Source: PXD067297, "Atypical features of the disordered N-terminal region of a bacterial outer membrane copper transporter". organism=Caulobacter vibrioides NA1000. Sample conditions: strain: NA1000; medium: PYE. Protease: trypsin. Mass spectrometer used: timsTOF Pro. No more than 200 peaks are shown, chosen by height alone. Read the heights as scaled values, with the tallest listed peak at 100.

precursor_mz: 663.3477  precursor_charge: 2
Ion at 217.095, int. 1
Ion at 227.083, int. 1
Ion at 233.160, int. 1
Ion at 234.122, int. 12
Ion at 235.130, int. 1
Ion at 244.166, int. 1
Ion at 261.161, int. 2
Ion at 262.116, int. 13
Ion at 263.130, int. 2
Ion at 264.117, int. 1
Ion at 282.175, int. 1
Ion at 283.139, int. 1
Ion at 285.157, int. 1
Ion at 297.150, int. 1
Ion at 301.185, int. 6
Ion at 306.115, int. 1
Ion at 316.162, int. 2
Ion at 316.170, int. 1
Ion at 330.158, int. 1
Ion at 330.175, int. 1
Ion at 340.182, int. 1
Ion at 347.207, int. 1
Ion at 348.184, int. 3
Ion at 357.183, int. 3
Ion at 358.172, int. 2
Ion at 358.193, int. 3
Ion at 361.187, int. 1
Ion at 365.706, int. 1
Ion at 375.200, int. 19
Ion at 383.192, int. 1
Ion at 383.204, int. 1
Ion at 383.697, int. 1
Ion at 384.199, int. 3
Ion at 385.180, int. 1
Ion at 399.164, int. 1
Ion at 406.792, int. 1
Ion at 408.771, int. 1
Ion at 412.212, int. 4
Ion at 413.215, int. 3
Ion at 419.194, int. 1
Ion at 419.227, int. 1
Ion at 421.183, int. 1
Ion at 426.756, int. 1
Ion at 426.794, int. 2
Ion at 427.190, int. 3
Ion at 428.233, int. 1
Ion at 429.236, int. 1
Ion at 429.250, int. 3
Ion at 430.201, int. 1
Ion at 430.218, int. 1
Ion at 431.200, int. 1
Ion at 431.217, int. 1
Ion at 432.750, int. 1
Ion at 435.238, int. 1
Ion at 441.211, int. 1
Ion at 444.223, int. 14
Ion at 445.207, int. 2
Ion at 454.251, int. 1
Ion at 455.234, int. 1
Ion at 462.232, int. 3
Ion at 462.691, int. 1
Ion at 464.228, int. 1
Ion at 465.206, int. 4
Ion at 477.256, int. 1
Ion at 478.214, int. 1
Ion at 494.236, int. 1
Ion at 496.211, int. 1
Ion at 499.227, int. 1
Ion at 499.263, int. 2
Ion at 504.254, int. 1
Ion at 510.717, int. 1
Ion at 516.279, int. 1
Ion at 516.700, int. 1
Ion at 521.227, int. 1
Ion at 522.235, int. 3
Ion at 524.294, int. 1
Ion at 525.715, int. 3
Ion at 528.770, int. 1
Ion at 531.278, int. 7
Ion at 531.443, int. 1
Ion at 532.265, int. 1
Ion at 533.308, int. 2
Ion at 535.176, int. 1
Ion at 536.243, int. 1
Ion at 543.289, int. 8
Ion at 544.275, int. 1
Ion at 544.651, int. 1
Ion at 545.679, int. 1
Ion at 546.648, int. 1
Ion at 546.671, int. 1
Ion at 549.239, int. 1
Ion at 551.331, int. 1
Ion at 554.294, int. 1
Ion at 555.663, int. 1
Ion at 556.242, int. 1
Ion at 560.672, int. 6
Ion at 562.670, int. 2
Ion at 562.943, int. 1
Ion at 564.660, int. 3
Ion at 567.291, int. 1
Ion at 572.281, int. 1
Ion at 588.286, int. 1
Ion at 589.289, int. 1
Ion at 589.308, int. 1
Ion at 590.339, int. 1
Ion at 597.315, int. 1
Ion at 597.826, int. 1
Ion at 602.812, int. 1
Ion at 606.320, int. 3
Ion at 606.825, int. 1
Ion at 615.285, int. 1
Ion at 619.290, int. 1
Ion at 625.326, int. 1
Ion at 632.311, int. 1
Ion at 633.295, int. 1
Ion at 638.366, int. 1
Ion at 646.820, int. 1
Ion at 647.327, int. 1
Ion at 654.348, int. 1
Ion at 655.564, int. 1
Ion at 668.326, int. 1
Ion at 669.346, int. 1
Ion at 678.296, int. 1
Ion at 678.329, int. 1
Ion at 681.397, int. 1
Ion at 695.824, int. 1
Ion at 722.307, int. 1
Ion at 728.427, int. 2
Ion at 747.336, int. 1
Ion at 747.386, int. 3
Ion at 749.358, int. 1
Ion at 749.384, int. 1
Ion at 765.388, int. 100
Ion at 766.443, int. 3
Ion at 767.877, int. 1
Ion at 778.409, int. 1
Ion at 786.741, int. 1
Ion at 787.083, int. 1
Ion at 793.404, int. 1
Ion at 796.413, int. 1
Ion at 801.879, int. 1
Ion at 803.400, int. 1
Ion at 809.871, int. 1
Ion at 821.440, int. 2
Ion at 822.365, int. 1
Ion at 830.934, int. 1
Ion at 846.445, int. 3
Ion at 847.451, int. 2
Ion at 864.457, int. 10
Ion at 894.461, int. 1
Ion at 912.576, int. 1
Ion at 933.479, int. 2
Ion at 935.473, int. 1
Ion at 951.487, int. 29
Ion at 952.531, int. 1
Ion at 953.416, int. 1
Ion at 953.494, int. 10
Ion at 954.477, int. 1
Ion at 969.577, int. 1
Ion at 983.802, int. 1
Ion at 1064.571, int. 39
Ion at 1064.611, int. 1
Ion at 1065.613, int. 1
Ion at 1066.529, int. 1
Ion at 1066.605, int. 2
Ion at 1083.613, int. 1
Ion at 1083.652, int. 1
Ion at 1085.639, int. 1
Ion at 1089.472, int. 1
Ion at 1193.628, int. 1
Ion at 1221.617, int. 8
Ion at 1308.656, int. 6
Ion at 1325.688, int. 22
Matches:
1) NFISVPHTEGPK (very high, 99%)
Molecular formula: C60H92N16O18
Theoretical neutral mass: 1324.6776 Da
Error: +2.5 ppm
Matched intensity: 59%
Protein match: Thioredoxin reductase (CCNA_03013, A0A0H3CAI8)
Termini: one end was not made by the enzyme
Residues whose order the peaks leave open: T8-E9, P11-K12
Peak annotations: 765.388: y7, 1064.571: y10, 951.487: y9, 375.200: b3, 444.223: b4-H2O, 262.116: b2, 234.122: a2, 864.457: y8, 543.289: b5-H2O, 531.278: y5, 301.185: y3, 412.212: y4-H2O, 465.206: int(PHTE), 462.232: b4, 606.320: y11++, 846.445: y8-H2O, 747.386: y7-H2O, 358.172: b3-NH3, 933.479: y9-H2O, 445.207: b4-NH3, 261.161: int(FI), 847.451: y8-H2O isotope, 668.326: y6, 544.275: b5-NH3, 606.825: y11++ isotope, 383.204: y7++, 654.348: p-H2O++, 597.315: y11-H2O++, 244.166: y2, 504.254: b9-H2O++, 347.207: a3, 1193.628: y11-H2O